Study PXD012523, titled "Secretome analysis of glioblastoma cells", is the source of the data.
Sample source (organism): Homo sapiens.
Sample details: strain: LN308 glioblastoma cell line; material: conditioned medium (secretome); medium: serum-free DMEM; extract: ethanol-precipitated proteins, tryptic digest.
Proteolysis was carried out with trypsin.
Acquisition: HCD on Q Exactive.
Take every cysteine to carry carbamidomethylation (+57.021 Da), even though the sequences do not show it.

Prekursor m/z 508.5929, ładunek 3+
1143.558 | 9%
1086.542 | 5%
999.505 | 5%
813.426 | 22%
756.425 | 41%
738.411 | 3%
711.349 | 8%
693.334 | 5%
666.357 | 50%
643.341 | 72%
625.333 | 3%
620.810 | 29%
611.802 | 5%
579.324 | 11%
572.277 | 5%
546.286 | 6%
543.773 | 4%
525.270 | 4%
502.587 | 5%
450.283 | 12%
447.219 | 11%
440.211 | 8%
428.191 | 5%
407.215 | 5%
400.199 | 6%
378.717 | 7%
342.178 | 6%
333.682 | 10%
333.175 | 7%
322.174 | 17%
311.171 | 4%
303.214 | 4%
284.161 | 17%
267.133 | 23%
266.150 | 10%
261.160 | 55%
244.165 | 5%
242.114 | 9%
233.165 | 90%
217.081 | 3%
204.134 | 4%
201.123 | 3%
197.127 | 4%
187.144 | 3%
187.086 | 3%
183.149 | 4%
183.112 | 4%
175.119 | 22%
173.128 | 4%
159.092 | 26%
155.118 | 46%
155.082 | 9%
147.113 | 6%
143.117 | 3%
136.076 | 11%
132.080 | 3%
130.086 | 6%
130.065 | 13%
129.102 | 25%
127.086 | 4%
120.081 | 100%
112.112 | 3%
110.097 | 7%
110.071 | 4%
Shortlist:
1. (+26)-EKPGSWFSEFKR - 0.75
Annotation:
175.119	y1
303.214	y2
450.283	y3
579.324	y4
666.357	y5
333.682	y5++
813.426	y6
407.215	y6++
999.505	y7
1086.542	y8
543.773	y8++
1143.558	y9
572.277	y9++
620.810	y10++
284.161	b2
525.270	b5
711.349	b6
611.802	y10-H2O++
266.150	b2-H2O
267.133	b2-NH3
693.334	b6-H2O
502.587	precursor-H2O+++
127.086	int. PG-CO
155.082	int. PG
217.081	int. SE
242.114	int. PGS
428.191	int. PGSW
120.081	immonium F
159.092	immonium W